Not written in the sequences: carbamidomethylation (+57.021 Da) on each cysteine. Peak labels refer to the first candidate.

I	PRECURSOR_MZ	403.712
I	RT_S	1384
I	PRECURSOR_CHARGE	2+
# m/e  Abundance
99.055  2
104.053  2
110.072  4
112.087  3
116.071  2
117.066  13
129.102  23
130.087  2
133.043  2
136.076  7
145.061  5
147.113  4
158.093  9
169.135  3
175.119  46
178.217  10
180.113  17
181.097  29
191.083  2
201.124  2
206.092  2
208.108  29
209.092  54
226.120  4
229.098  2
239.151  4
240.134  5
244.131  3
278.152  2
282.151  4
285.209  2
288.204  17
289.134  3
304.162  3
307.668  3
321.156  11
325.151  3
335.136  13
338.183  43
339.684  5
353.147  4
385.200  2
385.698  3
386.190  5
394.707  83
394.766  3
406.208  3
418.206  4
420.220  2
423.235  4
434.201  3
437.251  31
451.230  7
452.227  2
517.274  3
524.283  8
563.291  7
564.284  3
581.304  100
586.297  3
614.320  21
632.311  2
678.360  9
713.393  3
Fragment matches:
m/z 581.304: y5
m/z 394.707: precursor-H2O 2+
m/z 209.092: b2-NH3
m/z 175.119: y1
m/z 338.183: y2
m/z 437.251: y3
m/z 208.108: b2-H2O
m/z 117.066: int GS-CO
m/z 321.156: y2-NH3
m/z 678.360: y6
m/z 158.093: y1-NH3
m/z 524.283: y4
m/z 451.230: b5-H2O
m/z 563.291: y5-H2O
m/z 136.076: immonium Y
m/z 339.684: y6 2+
m/z 145.061: int GS
m/z 282.151: y5-H2O 2+
m/z 226.120: b2
m/z 353.147: b4-NH3
m/z 112.087: immonium R-NH3
m/z 564.284: y5-NH3
m/z 244.131: int GSV
m/z 420.220: y3-NH3
m/z 632.311: b6
Peptide matches:
- QPGSVYR, 99%
Modifications: none; Molecular formula: C35H55N11O11; Intensity explained: 69%; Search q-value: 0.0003; Observed mass: 805.409 Da; Residues the ladder does not order: none

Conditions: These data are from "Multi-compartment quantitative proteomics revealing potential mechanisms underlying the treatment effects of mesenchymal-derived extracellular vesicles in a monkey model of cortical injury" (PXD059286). The sample is from Macaca mulatta. Sample details: material: depleted plasma; health: cortical injury of primary motor cortex; time: 14 days after injury (before second infusion). Protease: trypsin. The instrument in this experiment was Orbitrap Fusion Lumos; ions were fragmented by HCD.